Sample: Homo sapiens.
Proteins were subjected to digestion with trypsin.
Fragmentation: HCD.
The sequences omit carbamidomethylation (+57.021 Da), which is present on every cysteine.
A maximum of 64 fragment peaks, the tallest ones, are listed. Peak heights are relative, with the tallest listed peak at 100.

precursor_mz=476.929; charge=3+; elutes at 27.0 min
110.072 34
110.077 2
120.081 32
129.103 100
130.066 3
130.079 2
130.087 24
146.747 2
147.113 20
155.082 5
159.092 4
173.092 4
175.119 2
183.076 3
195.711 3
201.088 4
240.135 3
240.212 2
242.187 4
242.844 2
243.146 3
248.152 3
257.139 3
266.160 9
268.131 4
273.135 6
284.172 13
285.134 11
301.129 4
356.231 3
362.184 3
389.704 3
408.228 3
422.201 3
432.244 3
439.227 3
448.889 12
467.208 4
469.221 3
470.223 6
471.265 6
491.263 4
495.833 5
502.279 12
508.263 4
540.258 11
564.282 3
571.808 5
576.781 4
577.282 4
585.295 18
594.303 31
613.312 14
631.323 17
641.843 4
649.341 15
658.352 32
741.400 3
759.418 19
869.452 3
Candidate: IKNWQKEAFHK, probability 0.99
Molecular formula: C67H101N19O16
Intensity explained: 79%
Cleavages seen: 8 of 10
Protein: Protein kinase C and casein kinase substrate in neurons protein 2 (PACSIN2, Q9UNF0)
Location: 112-122
Neutral mass: 1427.765 Da
Marked peaks: 110.072 (immonium H); 120.081 (immonium F); 129.103 (y1-18); 130.087 (y1-17); 147.113 (y1); 159.092 (immonium W); 173.092 (internal EA-28); 183.076 (internal EA-18); 201.088 (internal EA); 242.187 (b2); 243.146 (internal KN); 257.139 (internal FH-28); 266.160 (y2-18); 273.135 (internal NW-28); 284.172 (y2); 285.134 (internal FH); 301.129 (internal NW); 356.231 (b3); 491.263 (b8-17^2); 502.279 (y4); 585.295 (y9-18^2); 594.303 (y9^2); 613.312 (y5-18); 631.323 (y5); 641.843 (b10^2); 649.341 (y10-18^2); 658.352 (y10^2); 741.400 (y6-18); 759.418 (y6)